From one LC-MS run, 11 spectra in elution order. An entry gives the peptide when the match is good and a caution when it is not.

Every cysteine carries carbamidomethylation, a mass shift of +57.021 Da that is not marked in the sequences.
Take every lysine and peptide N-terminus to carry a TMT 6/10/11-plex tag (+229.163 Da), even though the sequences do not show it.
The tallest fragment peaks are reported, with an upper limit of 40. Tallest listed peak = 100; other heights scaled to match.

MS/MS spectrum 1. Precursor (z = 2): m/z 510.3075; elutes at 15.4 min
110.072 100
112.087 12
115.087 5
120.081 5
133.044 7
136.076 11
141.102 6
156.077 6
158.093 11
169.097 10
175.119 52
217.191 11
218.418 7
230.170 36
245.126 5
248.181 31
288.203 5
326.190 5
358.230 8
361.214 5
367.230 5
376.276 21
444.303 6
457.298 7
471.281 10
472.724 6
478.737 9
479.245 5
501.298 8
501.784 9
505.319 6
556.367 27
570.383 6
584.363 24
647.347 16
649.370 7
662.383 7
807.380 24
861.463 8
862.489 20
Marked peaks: y1 (175.119), y6 (662.383), b1 (358.230), b2 (457.298), b3 (570.383), y1-NH3 (158.093), y2-NH3 (245.126), p-H2O²⁺ (501.298), Imm-R-NH3 (112.087), cleaved tag (230.170)
Ranked matches:
#1 QVLTSSR (probable, 95%)

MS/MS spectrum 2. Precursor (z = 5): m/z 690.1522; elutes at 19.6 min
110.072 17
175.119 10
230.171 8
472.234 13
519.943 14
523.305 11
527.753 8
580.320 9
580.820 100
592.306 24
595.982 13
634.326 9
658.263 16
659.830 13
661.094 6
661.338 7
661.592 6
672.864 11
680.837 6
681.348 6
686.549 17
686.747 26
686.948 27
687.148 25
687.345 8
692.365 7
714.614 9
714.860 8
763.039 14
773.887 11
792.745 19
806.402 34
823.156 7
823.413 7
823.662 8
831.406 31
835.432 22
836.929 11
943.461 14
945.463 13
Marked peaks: y1 (175.119), y5 (592.306), y7 (806.402), y8 (943.461), y8²⁺ (472.234), y11³⁺ (519.943), y12²⁺ (836.929), y13³⁺ (595.982), y14³⁺ (634.326), y18³⁺ (763.039), b6²⁺ (523.305), b7²⁺ (580.820), b9²⁺ (672.864), b11²⁺ (773.887), b12²⁺ (831.406), b14²⁺ (945.463), b16³⁺ (792.745), b17³⁺ (835.432), y9-NH3²⁺ (527.753), p-H2O⁵⁺ (686.549), p-NH3⁵⁺ (686.747), Imm-H (110.072), cleaved tag (230.171), p-NH3⁵⁺+i (686.948), p-NH3⁵⁺+2i (687.148), p-NH3⁵⁺+3i (687.345)
Ranked matches:
#1 KSGQGEDPSSDDLDKEQHDVTNTTR (confident, 99%)

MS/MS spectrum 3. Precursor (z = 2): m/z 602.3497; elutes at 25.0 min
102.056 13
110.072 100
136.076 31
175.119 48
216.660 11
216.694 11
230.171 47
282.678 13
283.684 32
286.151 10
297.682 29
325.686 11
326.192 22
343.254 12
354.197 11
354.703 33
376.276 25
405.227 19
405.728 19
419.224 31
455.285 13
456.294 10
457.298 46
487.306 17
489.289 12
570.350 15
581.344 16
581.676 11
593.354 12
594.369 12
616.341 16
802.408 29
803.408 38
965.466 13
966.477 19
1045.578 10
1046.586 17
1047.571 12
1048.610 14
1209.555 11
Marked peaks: y1 (175.119), b1 (343.254), p-H2O²⁺ (593.354), Imm-E (102.056), cleaved tag (230.171)
Ranked matches:
#1 LQASIEASR (likely, 65%)
#2 ISSPSSLQR (unlikely, 5%)
More than one peptide fits the precursor and some of the fragments.

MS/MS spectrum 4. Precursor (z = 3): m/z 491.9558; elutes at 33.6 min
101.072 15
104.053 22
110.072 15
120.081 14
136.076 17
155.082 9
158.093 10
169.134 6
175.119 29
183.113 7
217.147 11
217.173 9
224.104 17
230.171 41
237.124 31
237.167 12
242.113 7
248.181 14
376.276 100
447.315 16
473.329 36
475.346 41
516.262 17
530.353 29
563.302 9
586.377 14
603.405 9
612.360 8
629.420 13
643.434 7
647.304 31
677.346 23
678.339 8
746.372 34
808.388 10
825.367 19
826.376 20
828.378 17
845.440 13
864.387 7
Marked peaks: y1 (376.276), y2 (473.329), y2²⁺ (237.167), y3 (530.353), y4 (629.420), b4 (516.262), b5 (647.304), b6 (746.372), b7 (845.440), Imm-M (104.053), cleaved tag (230.171)
Ranked matches:
#1 GGGDMVVVGPK (confident, 99%)

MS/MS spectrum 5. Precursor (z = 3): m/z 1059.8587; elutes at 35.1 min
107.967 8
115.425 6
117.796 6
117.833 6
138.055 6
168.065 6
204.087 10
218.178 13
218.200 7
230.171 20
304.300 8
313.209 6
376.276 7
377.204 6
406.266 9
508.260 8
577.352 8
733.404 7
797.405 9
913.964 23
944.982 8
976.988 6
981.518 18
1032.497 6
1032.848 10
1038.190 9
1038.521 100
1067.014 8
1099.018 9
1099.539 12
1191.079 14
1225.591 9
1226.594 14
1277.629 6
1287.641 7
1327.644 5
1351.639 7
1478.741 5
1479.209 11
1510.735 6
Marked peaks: y1 (376.276), y3 (577.352), y6 (981.518), y8 (1225.591), y11²⁺ (913.964), y16²⁺ (1191.079), y17²⁺ (1226.594), y19²⁺ (1327.644), b1 (377.204), b5 (797.405), b10 (1351.639), b13²⁺ (976.988), b15²⁺ (1099.018), b5-CH4SO (733.404), b10-CH4SO (1287.641), b14-H2O²⁺ (1032.497), p-CH4SO³⁺ (1038.521), cleaved tag (230.171)
Ranked matches:
#1 M[Oxidation]FTTAPENVDKEDEDFQESNK (probable, 90%)

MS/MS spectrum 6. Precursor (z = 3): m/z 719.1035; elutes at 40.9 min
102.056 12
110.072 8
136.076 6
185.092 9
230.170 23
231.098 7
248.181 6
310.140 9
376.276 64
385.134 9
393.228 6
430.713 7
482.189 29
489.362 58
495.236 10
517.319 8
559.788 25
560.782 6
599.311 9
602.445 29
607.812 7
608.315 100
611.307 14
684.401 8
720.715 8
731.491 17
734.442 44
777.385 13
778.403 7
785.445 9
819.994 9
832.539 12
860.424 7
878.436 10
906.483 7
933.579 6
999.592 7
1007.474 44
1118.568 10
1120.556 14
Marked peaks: y14²⁺ (819.994), b3 (517.319), Imm-E (102.056), cleaved tag (230.170)
Ranked matches:
#1 TSVPAAAASIVEKPVTR (possible, 60%)
#2 HHLSSPTASRLHLLK (unlikely, 10%)
More than one peptide fits the precursor and some of the fragments.

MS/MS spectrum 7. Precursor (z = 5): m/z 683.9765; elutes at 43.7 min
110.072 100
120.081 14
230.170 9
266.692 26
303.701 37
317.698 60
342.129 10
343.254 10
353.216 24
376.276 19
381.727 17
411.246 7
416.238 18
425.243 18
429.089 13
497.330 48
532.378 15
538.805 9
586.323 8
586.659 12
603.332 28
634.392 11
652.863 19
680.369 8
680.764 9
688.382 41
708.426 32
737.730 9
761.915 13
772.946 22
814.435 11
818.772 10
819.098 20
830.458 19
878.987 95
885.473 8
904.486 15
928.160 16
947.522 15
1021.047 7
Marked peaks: y2 (532.378), y2²⁺ (266.692), y11²⁺ (708.426), y12²⁺ (772.946), y15²⁺ (947.522), y16²⁺ (1021.047), y20³⁺ (818.772), y22³⁺ (885.473), y23³⁺ (904.486), y24³⁺ (928.160), b1 (343.254), b3 (497.330), b4 (634.392), b4²⁺ (317.698), b5²⁺ (353.216), b6²⁺ (381.727), b7²⁺ (425.243), b9²⁺ (538.805), b10²⁺ (603.332), b11²⁺ (652.863), b12²⁺ (688.382), b13²⁺ (761.915), b15³⁺ (586.323), b19³⁺ (737.730), b7-H2O²⁺ (416.238), p-H2O⁵⁺ (680.369), int(PDE) (342.129), Imm-H (110.072), Imm-F (120.081), cleaved tag (230.170), b15³⁺+i (586.659)
Ranked matches:
#1 LPGHAGSINEVAFHPDEPIILSASSDKR (confident, 99%)

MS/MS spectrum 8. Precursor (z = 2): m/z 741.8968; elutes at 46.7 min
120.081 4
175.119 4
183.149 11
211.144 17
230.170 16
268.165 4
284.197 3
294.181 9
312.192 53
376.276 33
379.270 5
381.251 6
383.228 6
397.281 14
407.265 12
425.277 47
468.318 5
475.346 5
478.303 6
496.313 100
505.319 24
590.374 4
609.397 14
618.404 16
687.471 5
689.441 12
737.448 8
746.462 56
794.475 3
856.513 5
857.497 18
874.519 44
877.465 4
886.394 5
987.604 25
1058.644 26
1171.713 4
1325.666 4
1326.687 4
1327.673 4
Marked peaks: y1 (175.119), Imm-F (120.081), cleaved tag (230.170)
Ranked matches:
#1 MQLLETEFSR (possible, 60%)

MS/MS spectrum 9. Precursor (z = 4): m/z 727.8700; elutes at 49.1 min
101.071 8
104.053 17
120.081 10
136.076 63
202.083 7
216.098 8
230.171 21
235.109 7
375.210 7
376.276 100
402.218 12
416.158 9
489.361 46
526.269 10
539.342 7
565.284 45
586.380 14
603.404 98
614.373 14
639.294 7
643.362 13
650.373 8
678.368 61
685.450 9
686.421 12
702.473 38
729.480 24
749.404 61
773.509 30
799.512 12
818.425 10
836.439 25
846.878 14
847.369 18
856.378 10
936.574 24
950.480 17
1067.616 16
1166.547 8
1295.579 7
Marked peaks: y1 (376.276), y2 (489.361), y3 (603.404), y4 (702.473), y5 (773.509), y6 (936.574), y7 (1067.616), b2 (402.218), b3 (565.284), b4 (678.368), b5 (749.404), b6 (836.439), b7 (950.480), b9 (1166.547), y3-NH3 (586.380), y4-NH3 (685.450), b6-H2O (818.425), a4 (650.373), int(SN) (202.083), int(NT) (216.098), int(YA) (235.109), Imm-M (104.053), Imm-Y (136.076), cleaved tag (230.171)
Ranked matches:
#1 GDYIASNTDECTATLMYAVNLK (confident, 99%)

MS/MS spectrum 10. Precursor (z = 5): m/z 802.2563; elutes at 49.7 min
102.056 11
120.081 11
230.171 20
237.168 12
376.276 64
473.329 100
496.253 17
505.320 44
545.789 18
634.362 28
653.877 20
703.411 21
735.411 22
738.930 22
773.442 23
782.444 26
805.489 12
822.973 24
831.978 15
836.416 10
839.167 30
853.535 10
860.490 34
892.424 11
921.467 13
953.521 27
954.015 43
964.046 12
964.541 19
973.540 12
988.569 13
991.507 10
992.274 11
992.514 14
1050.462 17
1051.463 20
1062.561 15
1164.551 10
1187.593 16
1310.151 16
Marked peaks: y1 (376.276), y2 (505.320), y3 (634.362), y4 (735.411), y6 (921.467), b7²⁺ (653.877), b8²⁺ (703.411), b9²⁺ (738.930), b10²⁺ (782.444), b11²⁺ (831.978), b12²⁺ (860.490), b14²⁺ (973.540), b17³⁺ (839.167), b10-H2O²⁺ (773.442), b11-H2O²⁺ (822.973), b14-H2O²⁺ (964.541), Imm-E (102.056), Imm-F (120.081), cleaved tag (230.171)
Ranked matches:
#1 SLKEENFVASVGPEVIKPVFDLGETEEK (probable, 90%)

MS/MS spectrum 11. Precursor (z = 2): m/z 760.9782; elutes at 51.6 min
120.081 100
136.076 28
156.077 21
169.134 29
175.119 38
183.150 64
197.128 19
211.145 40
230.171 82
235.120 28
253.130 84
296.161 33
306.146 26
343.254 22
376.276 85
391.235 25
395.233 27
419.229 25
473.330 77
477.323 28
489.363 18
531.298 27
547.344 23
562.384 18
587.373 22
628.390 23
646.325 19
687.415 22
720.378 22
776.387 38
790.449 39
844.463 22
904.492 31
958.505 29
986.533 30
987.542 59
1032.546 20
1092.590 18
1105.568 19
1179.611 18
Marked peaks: y1 (376.276), y2 (477.323), b1 (343.254), Imm-F (120.081), cleaved tag (230.171)
Ranked matches:
#1 LLAFALADTK (possible, 60%)

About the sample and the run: The sample originates from Rattus norvegicus. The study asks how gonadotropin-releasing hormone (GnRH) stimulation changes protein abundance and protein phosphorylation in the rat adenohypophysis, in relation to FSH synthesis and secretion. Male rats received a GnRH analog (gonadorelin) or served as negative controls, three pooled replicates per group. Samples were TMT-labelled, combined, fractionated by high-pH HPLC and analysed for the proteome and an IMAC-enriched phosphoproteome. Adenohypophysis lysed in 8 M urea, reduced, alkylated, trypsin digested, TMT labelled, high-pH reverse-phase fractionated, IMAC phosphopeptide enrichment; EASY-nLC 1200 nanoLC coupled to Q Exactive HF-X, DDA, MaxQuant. Sample details: material: adenohypophysis; multiplexed conditions: negative control and GnRH (gonadorelin) treated. Cleavage enzyme: trypsin. Peptide fragmentation: HCD.